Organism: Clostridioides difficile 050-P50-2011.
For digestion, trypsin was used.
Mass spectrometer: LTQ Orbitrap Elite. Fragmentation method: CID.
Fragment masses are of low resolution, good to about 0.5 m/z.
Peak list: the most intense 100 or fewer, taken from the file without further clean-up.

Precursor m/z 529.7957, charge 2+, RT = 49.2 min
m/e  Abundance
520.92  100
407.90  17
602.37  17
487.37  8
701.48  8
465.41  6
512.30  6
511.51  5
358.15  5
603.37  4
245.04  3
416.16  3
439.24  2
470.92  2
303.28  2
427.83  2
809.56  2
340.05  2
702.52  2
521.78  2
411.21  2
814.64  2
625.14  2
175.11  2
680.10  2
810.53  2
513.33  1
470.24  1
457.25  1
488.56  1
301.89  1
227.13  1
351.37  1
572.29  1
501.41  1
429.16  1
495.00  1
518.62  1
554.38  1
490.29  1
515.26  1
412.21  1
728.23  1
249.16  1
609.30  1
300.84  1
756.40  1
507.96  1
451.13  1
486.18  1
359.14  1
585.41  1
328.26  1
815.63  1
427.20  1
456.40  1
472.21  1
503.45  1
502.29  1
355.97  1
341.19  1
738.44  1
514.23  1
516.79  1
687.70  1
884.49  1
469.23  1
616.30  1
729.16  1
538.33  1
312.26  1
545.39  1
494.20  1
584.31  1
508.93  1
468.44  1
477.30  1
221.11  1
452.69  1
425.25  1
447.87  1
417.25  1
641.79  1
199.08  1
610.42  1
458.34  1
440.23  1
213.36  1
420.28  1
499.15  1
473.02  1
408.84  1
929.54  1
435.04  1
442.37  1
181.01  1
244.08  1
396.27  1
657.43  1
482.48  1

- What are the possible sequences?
    EDLVDALKR: 99%

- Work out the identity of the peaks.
  precursor-H2O++ 520.92, y7++ 407.90, y5 602.37, y4 487.37, y6 701.48, y8++ 465.41, b3 358.15, y5 isotope 603.37, b2 245.04, y3 416.16, b4-H2O 439.24, y2 303.28, y6 isotope 702.52, y4 isotope 488.56, b3 isotope 359.14, y3 isotope 417.25, b4-H2O isotope 440.23

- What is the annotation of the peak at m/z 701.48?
  At m/z 701.48: y6, corresponding to the last 6 residues (VDALKR), charge 1+.